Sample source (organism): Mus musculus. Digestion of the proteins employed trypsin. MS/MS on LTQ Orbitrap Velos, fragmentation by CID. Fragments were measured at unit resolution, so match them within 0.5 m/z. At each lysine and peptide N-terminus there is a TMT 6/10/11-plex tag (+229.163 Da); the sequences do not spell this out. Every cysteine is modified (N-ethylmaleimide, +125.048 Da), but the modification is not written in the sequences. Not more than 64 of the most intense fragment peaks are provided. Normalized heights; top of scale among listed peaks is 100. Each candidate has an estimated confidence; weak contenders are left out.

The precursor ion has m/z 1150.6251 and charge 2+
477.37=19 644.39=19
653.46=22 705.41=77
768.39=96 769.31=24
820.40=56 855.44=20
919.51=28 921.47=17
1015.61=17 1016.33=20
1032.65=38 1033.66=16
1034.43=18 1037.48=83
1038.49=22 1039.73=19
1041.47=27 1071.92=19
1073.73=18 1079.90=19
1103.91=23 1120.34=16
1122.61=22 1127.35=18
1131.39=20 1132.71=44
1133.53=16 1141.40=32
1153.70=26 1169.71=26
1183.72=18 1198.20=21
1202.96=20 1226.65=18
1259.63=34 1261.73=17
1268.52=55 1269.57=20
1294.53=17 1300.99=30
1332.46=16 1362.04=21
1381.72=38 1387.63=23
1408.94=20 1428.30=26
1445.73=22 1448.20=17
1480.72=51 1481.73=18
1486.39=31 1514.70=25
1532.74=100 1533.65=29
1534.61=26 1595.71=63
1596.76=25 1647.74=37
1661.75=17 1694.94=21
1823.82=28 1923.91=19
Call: FYLDSGEQVLVDVETK (prob. 0.99)
PTMs: only the fixed ones
Elemental formula: C99[13C]8H168N20[15N]2O33
Mass error: +0.1 ppm
Intensity explained: 56%
Cleavages seen: 11 of 15
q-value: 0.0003
Source protein: Small ribosomal subunit protein mS25 (Mrps25, Q9D125)
Residues: 78-93
Organism: Mus musculus
Order not fixed by the main ion series: Y2-L3, G6-E7, Q8-V9, T15-K16
Marked peaks:
477.37 → y2
653.46 → b3
705.41 → y4
768.39 → b4
769.31 → b4 iso1
820.40 → y5
855.44 → b5
919.51 → y6
1015.61 → y7-NH3
1032.65 → y7
1033.66 → y7 iso1
1041.47 → b7
1141.40 → prec-H2O++
1259.63 → y9
1268.52 → b9
1269.57 → b9 iso1
1381.72 → b10
1445.73 → y11
1480.72 → b11
1481.73 → b11 iso1
1532.74 → y12
1533.65 → y12 iso1
1595.71 → b12
1596.76 → b12 iso1
1647.74 → y13
1694.94 → b13
1823.82 → b14
1923.91 → y15